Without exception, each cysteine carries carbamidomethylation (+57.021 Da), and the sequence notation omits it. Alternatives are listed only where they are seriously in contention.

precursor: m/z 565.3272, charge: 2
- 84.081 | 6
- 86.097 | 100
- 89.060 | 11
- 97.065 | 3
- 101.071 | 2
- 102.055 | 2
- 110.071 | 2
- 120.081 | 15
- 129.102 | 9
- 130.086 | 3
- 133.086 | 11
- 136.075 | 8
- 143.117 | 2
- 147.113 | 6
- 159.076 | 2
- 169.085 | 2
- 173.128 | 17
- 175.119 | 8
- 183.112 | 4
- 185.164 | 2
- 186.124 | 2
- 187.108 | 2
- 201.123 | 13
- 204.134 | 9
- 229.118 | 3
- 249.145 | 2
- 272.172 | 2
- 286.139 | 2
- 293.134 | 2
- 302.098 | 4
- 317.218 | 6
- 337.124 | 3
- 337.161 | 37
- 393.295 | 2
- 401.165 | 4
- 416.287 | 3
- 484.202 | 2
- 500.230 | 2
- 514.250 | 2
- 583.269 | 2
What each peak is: 84.081 [imm K-NH3] | 86.097 [imm L/I] | 129.102 [y(1)-H2O] | 130.086 [y(1)-NH3] | 147.113 [y(1)] | 173.128 [a(2)] | 183.112 [b(2)-H2O] | 186.124 [y(2)-H2O] | 187.108 [y(2)-NH3] | 201.123 [b(2)] | 204.134 [y(2)] | 229.118 [internal LD] | 286.139 [internal DAV] | 302.098 [internal DDA] | 317.218 [y(3)] | 401.165 [internal DDAV] | 416.287 [y(4)]
Assignment: ISLDDAVVIGK (confidence 0.99)
Mass error: +0.7 ppm
Precursor neutral mass: 1128.640 Da

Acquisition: The sample was obtained from Candidatus Electronema. Recorded for this sample: material: freshwater sediment enrichment lysate. Cleaved with trypsin. Measurements were performed with Q Exactive as the instrument. Peaks come from MaxQuant's processed lists, in which most multiply charged fragments are given as 1+.